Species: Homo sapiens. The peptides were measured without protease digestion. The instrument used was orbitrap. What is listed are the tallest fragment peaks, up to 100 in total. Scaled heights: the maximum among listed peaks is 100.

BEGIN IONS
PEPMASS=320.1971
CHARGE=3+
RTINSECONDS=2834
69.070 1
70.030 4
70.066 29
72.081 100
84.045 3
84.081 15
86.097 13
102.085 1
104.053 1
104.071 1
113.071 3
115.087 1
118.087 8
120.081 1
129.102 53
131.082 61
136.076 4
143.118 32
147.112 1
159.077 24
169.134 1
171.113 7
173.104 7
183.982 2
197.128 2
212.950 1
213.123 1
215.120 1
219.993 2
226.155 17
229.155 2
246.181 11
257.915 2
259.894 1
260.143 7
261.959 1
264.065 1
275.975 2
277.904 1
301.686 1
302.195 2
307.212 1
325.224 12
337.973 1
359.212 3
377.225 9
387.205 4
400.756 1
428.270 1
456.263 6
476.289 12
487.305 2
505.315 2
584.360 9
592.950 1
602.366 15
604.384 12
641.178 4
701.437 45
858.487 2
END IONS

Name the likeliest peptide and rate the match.
  SAVPKVMKV (confident)

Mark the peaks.
70.066 Imm-P
72.081 Imm-V
84.081 Imm-K-NH3
104.053 Imm-M
118.087 y1
131.082 a2
143.118 internal AV-CO
159.077 b2
169.134 internal VP-CO
171.113 internal AV
197.128 internal VP
226.155 internal PK
229.155 y2-NH3
246.181 y2
260.143 internal MK
325.224 internal VPK
359.212 y3-H2O
377.225 y3
400.756 y7^2
456.263 internal PKVM
476.289 y4
487.305 internal KVMK
584.360 internal PKVMK
604.384 y5
701.437 y6

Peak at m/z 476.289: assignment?
m/z 476.289 represents y4, namely the last 4 residues (VMKV), charge 1+.

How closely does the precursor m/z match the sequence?
m/z (calc) = 320.1967; error = +1.4 ppm.